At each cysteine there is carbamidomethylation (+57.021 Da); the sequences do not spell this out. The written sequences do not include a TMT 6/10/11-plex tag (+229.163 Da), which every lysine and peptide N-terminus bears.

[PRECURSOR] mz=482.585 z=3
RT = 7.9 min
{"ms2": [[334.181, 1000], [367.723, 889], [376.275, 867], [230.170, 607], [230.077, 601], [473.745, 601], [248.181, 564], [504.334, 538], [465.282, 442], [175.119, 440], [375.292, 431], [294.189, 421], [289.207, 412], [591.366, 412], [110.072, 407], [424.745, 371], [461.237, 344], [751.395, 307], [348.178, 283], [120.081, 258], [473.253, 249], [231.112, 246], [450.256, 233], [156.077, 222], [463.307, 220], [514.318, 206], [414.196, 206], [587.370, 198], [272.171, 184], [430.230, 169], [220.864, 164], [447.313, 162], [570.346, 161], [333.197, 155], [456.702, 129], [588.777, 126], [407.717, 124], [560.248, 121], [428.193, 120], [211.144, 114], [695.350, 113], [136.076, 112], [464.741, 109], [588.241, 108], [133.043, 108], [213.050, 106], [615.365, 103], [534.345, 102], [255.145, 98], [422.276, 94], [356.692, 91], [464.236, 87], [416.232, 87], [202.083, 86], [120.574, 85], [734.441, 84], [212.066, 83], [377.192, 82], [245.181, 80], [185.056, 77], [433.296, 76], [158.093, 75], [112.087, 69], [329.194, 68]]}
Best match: ACPHCGASK
Posterior probability: 0.99
Other possibilities: none
Modifications: only the fixed ones; Chemical formula: C54[13C]8H102N16[15N]2O17S2; Calculated mass: 1444.7321 Da; Matched intensity: 25%; Backbone bonds with an ion: 6 of 8; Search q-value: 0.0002; From protein: Isoleucine--tRNA ligase (ileS, A0A6P1ZMJ1); Protein positions: 529-537
Peak assignments:
- 376.275: y1
- 463.307: y2
- 534.345: y3
- 591.366: y4
- 751.395: y5
- 461.237: b2
- 695.350: b4
- 348.178: b4(2+)
- 428.193: b5(2+)
- 456.702: b6(2+)
- 110.072: imm. H
- 133.043: imm. C(cam)
- 230.170: tag ion

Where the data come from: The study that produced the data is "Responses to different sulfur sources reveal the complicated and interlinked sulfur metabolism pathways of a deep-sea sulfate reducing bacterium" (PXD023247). This one is from Oceanidesulfovibrio marinus. Sample conditions: run type: fraction series; strain: CS1; material: cells. Protease used: trypsin. MS/MS on Q Exactive Plus, fragmentation by HCD.